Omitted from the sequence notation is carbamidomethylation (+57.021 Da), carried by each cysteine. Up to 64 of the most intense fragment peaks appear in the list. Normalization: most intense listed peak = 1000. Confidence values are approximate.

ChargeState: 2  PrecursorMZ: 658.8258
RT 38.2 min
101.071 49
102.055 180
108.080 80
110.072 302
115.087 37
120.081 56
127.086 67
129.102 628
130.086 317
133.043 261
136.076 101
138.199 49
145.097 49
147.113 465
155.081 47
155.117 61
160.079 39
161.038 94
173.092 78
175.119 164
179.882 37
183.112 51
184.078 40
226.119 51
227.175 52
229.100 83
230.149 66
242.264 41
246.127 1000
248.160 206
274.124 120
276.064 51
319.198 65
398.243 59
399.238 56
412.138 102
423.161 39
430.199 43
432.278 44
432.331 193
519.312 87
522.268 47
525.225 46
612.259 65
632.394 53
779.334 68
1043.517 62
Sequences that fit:
#1 CICNHLSLATK [99%]
PTMs: only the fixed ones | Molecular formula: C54H93N17O17S2 | Monoisotopic mass: 1315.6377 Da | Share of listed intensity explained: 68% | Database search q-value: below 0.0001 | Source protein: Secernin-1 (Scrn1, Q9CZC8) | Position in protein: 186-196 | Taxon: Mus musculus | Order not shown by the fragments: C1-I2, C3-H5
Annotation: 110.072 imm(H) | 129.102 y1-H2O | 130.086 y1-NH3 | 133.043 a1 | 145.097 int. AT-CO | 147.113 y1 | 155.081 int. AT-H2O | 173.092 int. AT | 230.149 y2-H2O | 246.127 a2 | 248.160 y2 | 274.124 b2 | 319.198 y3 | 412.138 int. CNH | 432.278 y4 | 519.312 y5 | 522.268 y9^2 | 525.225 int. ICNH | 632.394 y6 | 1043.517 y9

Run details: Source organism: Mus musculus. Sample conditions: strain: C57BL/6J; material: hippocampus; time: 7 days after status epilepticus induction. Enzymatic digestion was performed using trypsin. Acquisition was done on Q Exactive.